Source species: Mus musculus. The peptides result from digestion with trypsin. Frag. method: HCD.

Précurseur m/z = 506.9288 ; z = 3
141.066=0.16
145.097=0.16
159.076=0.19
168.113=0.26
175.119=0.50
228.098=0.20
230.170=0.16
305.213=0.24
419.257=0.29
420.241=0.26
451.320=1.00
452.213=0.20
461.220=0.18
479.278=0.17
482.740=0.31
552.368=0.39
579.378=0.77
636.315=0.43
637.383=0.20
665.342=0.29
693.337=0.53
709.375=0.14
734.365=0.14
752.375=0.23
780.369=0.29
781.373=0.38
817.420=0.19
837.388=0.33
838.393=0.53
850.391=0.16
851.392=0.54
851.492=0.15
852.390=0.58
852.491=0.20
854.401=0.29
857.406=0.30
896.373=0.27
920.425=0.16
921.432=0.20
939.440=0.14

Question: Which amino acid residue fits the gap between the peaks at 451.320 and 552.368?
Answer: The step is 101.048; threonine (T) has residue mass 101.048 and matches it.

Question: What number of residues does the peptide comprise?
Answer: Its length is 8 residues.

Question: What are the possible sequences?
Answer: [+304.2071]-NC[+57.0215]DSDATK[+304.2071]
Assignment confidence: confident, 98%

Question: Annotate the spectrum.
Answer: y1 at 451.32, y2 at 552.37, b1 at 419.26, b5 at 896.37, tag ion at 305.21

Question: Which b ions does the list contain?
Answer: b1 and b5.